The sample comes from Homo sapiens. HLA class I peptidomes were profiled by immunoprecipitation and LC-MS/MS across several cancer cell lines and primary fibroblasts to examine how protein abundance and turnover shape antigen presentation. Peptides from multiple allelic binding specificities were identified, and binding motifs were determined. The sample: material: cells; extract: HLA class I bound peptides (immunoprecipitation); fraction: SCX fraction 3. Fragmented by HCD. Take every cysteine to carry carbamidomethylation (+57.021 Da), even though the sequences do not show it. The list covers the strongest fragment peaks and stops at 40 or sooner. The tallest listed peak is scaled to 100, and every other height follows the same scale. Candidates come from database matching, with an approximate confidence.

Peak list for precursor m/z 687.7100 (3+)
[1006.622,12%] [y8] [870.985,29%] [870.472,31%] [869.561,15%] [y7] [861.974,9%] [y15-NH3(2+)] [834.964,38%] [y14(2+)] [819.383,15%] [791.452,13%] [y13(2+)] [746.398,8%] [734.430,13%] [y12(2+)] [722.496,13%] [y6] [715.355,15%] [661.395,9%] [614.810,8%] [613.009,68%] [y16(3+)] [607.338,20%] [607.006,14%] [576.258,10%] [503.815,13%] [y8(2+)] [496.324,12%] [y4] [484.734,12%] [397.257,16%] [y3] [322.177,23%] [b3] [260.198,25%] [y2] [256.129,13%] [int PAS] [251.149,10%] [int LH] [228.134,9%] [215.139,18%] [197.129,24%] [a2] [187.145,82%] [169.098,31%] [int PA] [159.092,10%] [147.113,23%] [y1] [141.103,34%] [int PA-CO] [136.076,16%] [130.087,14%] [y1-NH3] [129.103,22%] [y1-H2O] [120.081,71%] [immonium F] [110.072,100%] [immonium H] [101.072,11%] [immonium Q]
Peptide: [Gln->pyro-Glu]-QLPASNFNSLHFLIVHLK
Estimated confidence: 90%
Error: -6.1 ppm; Share of listed intensity explained: 67%; Protein match: Rho GTPase-activating protein 29 (ARHGAP29, Q52LW3); Order taken from the database: Q1-L2, F7-L10